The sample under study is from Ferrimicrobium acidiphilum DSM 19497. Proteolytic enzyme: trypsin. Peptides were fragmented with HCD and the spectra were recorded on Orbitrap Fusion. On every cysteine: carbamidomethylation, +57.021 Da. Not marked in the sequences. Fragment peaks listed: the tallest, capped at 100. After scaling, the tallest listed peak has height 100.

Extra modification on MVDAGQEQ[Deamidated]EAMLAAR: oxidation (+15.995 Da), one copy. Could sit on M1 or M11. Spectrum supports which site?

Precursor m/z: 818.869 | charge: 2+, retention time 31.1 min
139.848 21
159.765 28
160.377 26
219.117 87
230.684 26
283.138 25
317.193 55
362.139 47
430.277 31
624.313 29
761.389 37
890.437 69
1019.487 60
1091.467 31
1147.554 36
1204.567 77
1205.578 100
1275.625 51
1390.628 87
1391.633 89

The modification is placed on M1, which gives M[Oxidation]VDAGQEQ[Deamidated]EAMLAAR. M1 fits y8 at 890.437, y11 at 1204.567 and y13 at 1390.628; the alternative, M11, fails to.

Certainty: 0.99
Annotation: {"a2": 219.12, "y3": 317.19, "b3": 362.14, "y4": 430.28, "y7": 761.39, "y8": 890.44, "y9": 1019.49, "y10": 1147.55, "y11": 1204.57, "y11 13C": 1205.58, "y12": 1275.63, "y13": 1390.63, "y13 13C": 1391.63}